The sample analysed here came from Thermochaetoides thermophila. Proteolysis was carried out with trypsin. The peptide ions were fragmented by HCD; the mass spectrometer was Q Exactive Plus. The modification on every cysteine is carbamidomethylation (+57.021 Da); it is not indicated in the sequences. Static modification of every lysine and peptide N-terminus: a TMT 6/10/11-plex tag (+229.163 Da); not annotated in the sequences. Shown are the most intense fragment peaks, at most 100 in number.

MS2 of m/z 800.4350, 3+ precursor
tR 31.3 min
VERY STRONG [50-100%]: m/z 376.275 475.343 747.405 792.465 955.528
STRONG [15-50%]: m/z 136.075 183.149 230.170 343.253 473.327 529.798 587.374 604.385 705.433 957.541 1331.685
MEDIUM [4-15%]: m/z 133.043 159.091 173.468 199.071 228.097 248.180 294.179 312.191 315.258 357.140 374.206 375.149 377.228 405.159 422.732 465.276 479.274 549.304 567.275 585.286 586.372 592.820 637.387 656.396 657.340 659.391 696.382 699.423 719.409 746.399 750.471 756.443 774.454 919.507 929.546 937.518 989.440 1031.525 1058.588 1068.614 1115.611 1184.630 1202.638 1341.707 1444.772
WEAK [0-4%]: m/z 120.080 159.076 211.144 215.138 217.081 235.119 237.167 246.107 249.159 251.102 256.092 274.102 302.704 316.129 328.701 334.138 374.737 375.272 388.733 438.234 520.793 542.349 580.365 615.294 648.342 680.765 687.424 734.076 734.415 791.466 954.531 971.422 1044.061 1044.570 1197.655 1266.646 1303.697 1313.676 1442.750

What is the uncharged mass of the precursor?
2398.283 Da, i.e. (m/z − 1.00728) × 3.

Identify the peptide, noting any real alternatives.
IPFCPITGSEIYSTEVK
Match confidence: 99%

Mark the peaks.
376.275: y1
475.343: y2
604.385: y3
705.433: y4
792.465: y5
955.528: y6
1068.614: y7
1197.655: y8
1341.707: y10
1442.750: y11
343.253: b1
587.374: b3
747.405: b4
957.541: b6
1058.588: b7
1115.611: b8
1202.638: b9
1331.685: b10
1444.772: b11
586.372: y3-H2O
687.424: y4-H2O
774.454: y5-H2O
937.518: y6-H2O
1184.630: b9-H2O
1313.676: b10-H2O
315.258: a1
719.409: a4
929.546: a6
1303.697: a10
159.076: int(TG)
183.149: int(PI-CO)
199.071: int(SE-H2O)
211.144: int(PI)
215.138: int(IT)
217.081: int(SE)
228.097: int(TGS-H2O)
246.107: int(TGS)
251.102: int(YS)
256.092: int(GSE-H2O)
274.102: int(GSE)
294.179: int(PIT-H2O)
312.191: int(PIT)
375.149: int(TGSE)
405.159: int(PFC)
585.286: int(PITGSE)
615.294: int(PFCPI)
120.080: Imm-F
133.043: Imm-C(cam)
136.075: Imm-Y
230.170: cleaved tag